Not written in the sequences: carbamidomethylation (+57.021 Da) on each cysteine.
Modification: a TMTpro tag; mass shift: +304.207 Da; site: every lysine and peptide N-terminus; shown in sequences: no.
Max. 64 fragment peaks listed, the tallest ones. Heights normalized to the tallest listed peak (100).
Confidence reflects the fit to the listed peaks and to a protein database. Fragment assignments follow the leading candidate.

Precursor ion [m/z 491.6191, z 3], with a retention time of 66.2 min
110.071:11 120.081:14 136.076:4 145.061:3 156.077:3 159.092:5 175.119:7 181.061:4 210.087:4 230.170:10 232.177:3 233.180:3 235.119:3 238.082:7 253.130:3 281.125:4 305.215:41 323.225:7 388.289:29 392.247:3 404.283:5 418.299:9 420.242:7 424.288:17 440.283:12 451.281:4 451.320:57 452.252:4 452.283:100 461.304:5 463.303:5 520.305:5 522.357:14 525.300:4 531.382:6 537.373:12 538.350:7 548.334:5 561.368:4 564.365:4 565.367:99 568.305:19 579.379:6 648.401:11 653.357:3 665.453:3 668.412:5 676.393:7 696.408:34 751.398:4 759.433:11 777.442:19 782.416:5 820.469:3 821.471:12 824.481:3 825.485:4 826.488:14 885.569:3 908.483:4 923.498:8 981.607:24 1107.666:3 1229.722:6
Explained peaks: y1 451.320, y2 522.357, y3 579.379, y4 648.401, y5 777.442, y6 908.483, b1 452.283, b2 565.367, b3 696.408, y3-H2O 561.368, y5-H2O 759.433, a1 424.288, a2 537.373, a3 668.412, Imm-F 120.081, whole tag 305.215
Rank 1: FIMES(-18.01)GAK [80%]; FIME(-18.01)SGAK [10%]

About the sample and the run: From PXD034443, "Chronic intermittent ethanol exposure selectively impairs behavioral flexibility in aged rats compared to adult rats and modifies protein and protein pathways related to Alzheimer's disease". Organism(s): Rattus norvegicus. The peptides result from digestion with trypsin. Mass spectrometer used: Q Exactive HF.